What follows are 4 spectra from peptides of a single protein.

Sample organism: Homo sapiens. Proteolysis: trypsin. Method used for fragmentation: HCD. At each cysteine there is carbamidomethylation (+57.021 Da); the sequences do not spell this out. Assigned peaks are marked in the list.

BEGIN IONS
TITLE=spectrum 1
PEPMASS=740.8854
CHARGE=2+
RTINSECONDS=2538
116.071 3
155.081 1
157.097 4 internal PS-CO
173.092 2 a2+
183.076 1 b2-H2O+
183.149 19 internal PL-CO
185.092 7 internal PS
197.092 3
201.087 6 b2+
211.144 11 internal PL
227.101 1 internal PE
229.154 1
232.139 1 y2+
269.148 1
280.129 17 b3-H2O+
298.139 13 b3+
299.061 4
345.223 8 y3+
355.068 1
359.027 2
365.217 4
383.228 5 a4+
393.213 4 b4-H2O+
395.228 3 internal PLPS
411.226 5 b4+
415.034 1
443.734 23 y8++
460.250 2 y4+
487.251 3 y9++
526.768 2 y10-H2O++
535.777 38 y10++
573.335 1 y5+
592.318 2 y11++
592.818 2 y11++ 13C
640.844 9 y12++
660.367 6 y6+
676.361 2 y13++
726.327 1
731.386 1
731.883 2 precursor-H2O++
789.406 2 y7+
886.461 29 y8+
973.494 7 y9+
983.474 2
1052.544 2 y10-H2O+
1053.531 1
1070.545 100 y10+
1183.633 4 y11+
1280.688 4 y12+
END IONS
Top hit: Q(+0.98)APLPSPESLDLGR, 99%

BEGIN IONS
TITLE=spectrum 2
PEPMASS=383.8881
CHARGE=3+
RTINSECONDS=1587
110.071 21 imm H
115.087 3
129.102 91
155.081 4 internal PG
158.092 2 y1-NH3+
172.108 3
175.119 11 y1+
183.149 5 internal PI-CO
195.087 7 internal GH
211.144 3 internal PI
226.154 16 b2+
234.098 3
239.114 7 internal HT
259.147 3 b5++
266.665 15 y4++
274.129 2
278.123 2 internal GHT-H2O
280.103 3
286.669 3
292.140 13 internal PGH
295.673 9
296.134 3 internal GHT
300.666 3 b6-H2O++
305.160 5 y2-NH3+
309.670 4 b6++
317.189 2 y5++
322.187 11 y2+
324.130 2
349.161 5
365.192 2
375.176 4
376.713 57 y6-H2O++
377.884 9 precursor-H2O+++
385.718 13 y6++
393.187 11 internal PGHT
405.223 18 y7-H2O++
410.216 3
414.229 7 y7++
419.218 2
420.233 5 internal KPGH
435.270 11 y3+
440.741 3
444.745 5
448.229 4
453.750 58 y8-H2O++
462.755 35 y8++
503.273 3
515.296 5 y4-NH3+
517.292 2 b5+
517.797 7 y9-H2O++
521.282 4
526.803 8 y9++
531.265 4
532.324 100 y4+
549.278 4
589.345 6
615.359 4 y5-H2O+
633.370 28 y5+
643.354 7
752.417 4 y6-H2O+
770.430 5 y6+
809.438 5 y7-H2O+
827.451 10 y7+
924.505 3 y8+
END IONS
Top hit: PKPGHTPIFR, 99%

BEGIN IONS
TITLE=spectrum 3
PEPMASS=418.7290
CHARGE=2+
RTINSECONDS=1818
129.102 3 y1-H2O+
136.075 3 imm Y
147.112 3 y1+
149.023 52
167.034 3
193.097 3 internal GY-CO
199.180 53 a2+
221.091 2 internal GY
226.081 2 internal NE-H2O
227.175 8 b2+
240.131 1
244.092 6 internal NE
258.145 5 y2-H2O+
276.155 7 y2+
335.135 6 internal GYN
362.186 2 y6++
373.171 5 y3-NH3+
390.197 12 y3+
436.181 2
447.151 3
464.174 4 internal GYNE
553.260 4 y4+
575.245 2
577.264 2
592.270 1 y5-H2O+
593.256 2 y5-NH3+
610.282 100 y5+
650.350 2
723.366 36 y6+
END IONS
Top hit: LLGYNEK, 99%

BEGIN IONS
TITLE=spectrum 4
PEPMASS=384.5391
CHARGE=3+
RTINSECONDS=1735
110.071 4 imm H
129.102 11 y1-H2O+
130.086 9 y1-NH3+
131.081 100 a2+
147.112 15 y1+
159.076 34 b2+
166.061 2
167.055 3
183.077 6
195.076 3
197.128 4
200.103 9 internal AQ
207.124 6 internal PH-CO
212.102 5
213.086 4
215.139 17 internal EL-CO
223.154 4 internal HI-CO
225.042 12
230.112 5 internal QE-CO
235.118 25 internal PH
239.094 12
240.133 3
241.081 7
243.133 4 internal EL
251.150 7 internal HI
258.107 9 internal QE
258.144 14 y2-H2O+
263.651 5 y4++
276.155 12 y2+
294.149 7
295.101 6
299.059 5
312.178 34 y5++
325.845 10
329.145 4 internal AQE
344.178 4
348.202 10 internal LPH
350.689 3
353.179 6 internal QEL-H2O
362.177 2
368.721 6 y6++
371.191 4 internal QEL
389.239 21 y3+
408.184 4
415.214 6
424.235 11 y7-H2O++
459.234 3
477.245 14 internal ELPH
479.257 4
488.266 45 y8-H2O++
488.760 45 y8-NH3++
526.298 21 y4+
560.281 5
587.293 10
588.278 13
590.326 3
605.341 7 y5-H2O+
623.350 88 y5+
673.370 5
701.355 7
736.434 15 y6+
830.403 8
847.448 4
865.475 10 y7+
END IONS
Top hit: SAQELPHIEK, 99%

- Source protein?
  Nuclear factor of activated T-cells, cytoplasmic 3 (NFATC3, Q12968).

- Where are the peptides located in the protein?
  PKPGHTPIFR (404-413), LLGYNEK (468-474), SAQELPHIEK (595-604), QAPLPSPESLDLGR (1058-1071).

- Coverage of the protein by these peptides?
  They cover 41 of 1075 residues (4%).